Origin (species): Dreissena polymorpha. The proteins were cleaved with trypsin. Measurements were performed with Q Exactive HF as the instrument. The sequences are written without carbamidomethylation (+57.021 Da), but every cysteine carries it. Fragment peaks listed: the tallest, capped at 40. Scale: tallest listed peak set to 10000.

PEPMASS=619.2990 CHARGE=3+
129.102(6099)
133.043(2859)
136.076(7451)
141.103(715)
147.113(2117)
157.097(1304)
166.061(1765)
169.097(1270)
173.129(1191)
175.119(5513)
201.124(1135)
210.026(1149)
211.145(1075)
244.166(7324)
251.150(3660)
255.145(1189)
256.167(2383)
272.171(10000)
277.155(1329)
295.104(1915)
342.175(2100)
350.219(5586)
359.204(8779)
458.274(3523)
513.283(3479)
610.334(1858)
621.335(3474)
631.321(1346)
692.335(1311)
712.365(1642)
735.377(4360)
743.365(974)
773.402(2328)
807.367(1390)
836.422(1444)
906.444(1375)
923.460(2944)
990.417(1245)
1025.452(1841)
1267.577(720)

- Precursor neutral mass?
  Result 1854.875 Da; calc: (m/z − 1.00728) × 3.

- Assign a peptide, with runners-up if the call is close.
  IHVYPYCSTNYVPSR
P(correct): 98%

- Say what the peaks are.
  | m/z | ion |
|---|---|
| 359.204 | y3 |
| 136.076 | imm. Y |
| 350.219 | b3 |
| 175.119 | y1 |
| 735.377 | y6 |
| 251.150 | b2 |
| 458.274 | y4 |
| 513.283 | b4 |
| 621.335 | y5 |
| 923.460 | y8 |
| 133.043 | imm. C(cam) |
| 773.402 | b6 |
| 342.175 | y3-NH3 |
| 610.334 | b5 |
| 836.422 | y7 |

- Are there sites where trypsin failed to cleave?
  Missed cleavages: none.

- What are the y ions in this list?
  y1, y3, y4, y5, y6, y7 and y8.

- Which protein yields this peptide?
  F5/8 type C domain-containing protein (DPMN_003957, A0A9D4MPW6), residues 4868 to 4882.